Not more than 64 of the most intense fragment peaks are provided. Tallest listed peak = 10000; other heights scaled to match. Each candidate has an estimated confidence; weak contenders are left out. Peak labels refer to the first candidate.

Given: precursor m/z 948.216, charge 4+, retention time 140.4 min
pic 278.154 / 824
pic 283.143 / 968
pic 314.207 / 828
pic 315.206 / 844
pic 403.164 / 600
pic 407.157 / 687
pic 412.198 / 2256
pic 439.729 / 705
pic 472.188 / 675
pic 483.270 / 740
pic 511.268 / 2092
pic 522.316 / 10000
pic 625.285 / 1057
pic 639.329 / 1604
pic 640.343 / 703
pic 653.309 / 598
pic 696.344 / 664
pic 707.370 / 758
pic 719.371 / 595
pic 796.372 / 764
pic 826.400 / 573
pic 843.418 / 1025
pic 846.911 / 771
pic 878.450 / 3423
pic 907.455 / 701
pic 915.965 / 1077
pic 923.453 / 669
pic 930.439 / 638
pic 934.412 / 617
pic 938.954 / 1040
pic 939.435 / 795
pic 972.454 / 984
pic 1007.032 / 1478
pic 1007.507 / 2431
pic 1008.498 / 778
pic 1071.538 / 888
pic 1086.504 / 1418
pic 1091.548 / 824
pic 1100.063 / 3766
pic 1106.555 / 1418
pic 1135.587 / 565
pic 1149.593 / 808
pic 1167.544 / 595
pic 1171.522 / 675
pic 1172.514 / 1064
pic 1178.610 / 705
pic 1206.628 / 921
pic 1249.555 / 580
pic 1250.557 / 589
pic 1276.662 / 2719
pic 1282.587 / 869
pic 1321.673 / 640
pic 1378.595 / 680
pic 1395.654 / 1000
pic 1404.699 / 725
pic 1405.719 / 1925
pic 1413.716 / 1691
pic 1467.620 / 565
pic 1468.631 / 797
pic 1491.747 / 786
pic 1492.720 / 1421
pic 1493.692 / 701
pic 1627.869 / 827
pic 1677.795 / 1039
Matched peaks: 522.316 y4, 878.450 y8, 439.729 y8++, 1007.507 y9 +E, 1106.555 y10 +V, 1276.662 y12 +GL, 1413.716 y13 +H, 707.370 y13++, 1627.869 y15 +TL, 1007.032 y19++, 1071.538 y20++ +E, 1100.063 y21++ +G, 1149.593 y22++ +V, 1206.628 y23++ +N, 412.198 b3 +PQW, 511.268 b4 +V, 639.329 b5 +Q, 696.344 b6 +G, 843.418 b7 +F, 972.454 b8 +E, 1086.504 b9 +N, 1249.555 b10 +Y, 1378.595 b11 +E, 1091.548 y21-NH3++, 826.400 b7-NH3, 483.270 a4, 314.207 internal VTL, 407.157 internal ENY, 1250.557 b10 M+1
Rank 1: PQWVQGFENYENVGEGQTVTLHGLVEPSGDPHLR (prob. 99%)
Formula: C168H249N47O54
Monoisotopic mass: 3788.8183 Da
Matched intensity: 62%
Cleavages seen: 20 of 33
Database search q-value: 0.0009
From protein: Kettin homolog (ketn-1, V6CLP5)

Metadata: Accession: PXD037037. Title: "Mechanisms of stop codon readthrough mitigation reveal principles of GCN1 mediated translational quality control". Species in the dataset: Caenorhabditis elegans and Homo sapiens. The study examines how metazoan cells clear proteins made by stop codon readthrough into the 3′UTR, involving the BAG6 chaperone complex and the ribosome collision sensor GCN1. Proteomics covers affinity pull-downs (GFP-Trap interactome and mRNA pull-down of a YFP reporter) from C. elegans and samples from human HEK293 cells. Enzyme used for proteolysis: trypsin. Instrument and fragmentation method: Q Exactive HF, HCD.